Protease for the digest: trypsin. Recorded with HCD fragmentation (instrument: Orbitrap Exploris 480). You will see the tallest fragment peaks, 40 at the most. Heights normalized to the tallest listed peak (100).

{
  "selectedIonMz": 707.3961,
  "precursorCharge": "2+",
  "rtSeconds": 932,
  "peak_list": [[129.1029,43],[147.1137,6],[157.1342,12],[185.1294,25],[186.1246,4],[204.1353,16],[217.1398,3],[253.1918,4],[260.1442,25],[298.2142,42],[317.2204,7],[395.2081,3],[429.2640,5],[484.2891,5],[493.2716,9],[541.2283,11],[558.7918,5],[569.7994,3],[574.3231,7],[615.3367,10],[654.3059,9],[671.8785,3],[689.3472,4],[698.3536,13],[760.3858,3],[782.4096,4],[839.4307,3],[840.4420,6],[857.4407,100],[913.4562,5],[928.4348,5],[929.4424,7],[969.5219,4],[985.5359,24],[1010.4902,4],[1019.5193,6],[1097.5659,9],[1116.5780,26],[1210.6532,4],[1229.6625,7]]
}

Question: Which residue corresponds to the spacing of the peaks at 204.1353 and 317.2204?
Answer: They sit 113.0851 apart, and that matches leucine or isoleucine (L/I) (residue mass 113.0841).

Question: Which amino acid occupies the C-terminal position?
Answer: K, lysine.

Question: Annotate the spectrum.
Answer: 129.1029 (y1-H2O), 147.1137 (y1), 157.1342 (a2), 185.1294 (b2), 186.1246 (y2-H2O), 204.1353 (y2), 260.1442 (int MK), 298.2142 (b3), 317.2204 (y3), 493.2716 (y9 2+), 541.2283 (int PADEQ), 558.7918 (y10 2+), 574.3231 (y5), 615.3367 (y11 2+), 671.8785 (y12 2+), 689.3472 (y6), 760.3858 (y7), 839.4307 (y8-H2O), 857.4407 (y8), 985.5359 (y9), 1097.5659 (b10), 1116.5780 (y10), 1210.6532 (b11), 1229.6625 (y11)

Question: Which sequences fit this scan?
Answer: ALIMKPADEQIGK (99%)

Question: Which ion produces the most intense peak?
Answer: m/z 857.4407 corresponds to y8, i.e. the last 8 residues (PADEQIGK), charge 1+.

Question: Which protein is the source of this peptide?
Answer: Pyruvate:ferredoxin oxidoreductase (DEACI_1074, A0A8S0WWS8), residues 763 to 775.

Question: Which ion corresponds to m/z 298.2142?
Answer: m/z 298.2142: b3, the first 3 residues (ALI), charge 1+.

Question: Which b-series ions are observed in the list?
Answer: b2, b3, b10 and b11.